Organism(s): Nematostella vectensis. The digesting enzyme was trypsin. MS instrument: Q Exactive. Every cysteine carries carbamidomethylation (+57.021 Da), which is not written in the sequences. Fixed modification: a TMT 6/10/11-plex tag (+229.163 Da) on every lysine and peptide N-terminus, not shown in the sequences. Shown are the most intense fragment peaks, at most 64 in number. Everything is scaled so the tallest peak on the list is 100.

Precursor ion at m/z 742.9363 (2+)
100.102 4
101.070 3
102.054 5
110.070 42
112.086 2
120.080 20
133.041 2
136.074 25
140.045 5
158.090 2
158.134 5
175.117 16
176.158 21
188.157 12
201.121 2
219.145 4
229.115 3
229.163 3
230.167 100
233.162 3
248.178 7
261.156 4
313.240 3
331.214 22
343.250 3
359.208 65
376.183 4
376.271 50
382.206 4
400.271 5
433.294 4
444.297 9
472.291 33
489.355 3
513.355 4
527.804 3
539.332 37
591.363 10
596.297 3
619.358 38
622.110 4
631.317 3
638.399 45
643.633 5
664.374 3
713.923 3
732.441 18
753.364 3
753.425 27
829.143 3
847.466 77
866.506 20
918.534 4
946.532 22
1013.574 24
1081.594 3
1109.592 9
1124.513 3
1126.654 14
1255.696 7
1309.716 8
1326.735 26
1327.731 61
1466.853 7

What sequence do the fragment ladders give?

Precursor m/z = 742.9363, charge = 2+, neutral mass = 1483.858 Da.

y ladder from the C-terminus, baseline water + proton = 19.018:
y1 376.271: +357.253 = K(+229.16)
y2 539.332: +163.061 = Y
y3 638.399: +99.067 = V
y4 753.425: +115.026 = D
y5 866.506: +113.081 = L/I
y6 1013.574: +147.068 = F
y7 1126.654: +113.080 = L/I
Gap between the last y ion and the whole peptide (MH+): 358.21 = E with the terminal +229.16

In the b series, reading runs from the N-terminus and begins at a proton (1.007):
b1 359.208: +358.201 = E with the terminal +229.16
b2 472.291: +113.083 = L/I
b3 619.358: +147.067 = F
b4 732.441: +113.083 = L/I
b5 847.466: +115.025 = D
b6 946.532: +99.066 = V
b7 1109.592: +163.060 = Y
From the last b ion to the whole peptide (MH+, less water): 357.26 = K(+229.16)

The peptide that matches is ELFLDVYK, with a calculated mass of 1483.869 Da. The steps do not tell L from I, so the letters chosen there are not shown by the ladders.

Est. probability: 99%
Labelled peaks:
- 230.17: tag ion
- 847.47: b5
- 359.21: b1
- 376.27: y1
- 638.40: y3
- 619.36: b3
- 539.33: y2
- 472.29: b2
- 753.43: y4
- 136.07: imm. Y
- 1013.57: y6
- 946.53: b6
- 331.21: a1
- 120.08: imm. F
- 866.51: y5
- 732.44: b4
- 1126.65: y7
- 591.36: a3
- 1109.59: b7
- 444.30: a2
- 102.05: imm. E
- 261.16: internal LF
- 376.18: internal FLD
- 918.53: a6
- 1081.59: a7
- 229.12: internal LD
- 233.16: internal LF-CO
- 201.12: internal LD-CO